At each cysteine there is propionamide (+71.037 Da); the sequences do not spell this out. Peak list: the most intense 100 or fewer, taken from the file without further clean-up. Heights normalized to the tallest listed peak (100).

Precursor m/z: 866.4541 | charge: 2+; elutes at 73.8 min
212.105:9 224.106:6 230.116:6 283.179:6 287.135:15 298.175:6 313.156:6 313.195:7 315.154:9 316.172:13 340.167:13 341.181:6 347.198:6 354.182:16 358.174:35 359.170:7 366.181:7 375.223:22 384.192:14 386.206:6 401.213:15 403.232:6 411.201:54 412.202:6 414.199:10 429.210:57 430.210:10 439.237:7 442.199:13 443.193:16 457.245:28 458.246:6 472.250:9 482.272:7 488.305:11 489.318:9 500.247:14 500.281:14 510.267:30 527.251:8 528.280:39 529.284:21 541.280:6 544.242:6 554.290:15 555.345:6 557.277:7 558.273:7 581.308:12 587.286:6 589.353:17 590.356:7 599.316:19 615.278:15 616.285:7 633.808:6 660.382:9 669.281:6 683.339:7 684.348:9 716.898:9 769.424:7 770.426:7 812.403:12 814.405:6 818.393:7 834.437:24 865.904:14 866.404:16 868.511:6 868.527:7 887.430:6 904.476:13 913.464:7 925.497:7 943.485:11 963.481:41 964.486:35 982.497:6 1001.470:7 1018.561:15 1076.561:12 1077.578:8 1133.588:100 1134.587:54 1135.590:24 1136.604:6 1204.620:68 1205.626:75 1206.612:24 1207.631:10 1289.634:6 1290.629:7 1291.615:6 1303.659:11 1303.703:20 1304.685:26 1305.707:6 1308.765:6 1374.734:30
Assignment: GSAAAAVAGLECATLLDK (confident, 99%)
Mods: only the fixed ones
Calculated mass: 1730.8873 Da
Share of listed intensity explained: 59%
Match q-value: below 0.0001
Protein: Potassium voltage-gated channel subfamily B member 1 (KCNB1, Q14721)
Marked peaks: 1133.588 y10 | 1205.626 y11 M+1 | 1204.620 y11 | 429.210 b6 | 411.201 b6-H2O | 1134.587 y10 M+1 | 963.481 y8 | 528.280 b7 | 358.174 b5 | 964.486 y8 M+1 | 510.267 b7-H2O | 1374.734 y13 | 834.437 y7 | 1135.590 y10 M+2 | 375.223 y3 | 529.284 b7 M+1 | 1303.703 y12 | 599.316 b8 | 589.353 y5 | 401.213 a6 | 287.135 b4 | 500.281 a7 | 340.167 b5-H2O | 1076.561 y9 | 581.308 b8-H2O | 488.305 y4 | 430.210 b6 M+1 | 660.382 y6 | 212.105 internal-SAA-H2O | 590.356 y5 M+1 | 769.424 b10 | 412.202 b6-H2O M+1 | 230.116 internal-SAA

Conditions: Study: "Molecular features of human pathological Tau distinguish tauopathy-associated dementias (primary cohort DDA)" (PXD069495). Taxonomy: Homo sapiens. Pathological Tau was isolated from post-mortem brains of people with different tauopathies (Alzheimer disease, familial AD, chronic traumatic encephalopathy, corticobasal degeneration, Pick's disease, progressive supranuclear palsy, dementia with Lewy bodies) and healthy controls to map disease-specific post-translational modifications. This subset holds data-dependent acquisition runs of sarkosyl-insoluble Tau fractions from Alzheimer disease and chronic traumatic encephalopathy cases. Sample details: material: cerebral cortex; clinical group: chronic traumatic encephalopathy; extract: sarkosyl-insoluble fraction. Digestion enzyme: trypsin. The instrument used was timsTOF Pro.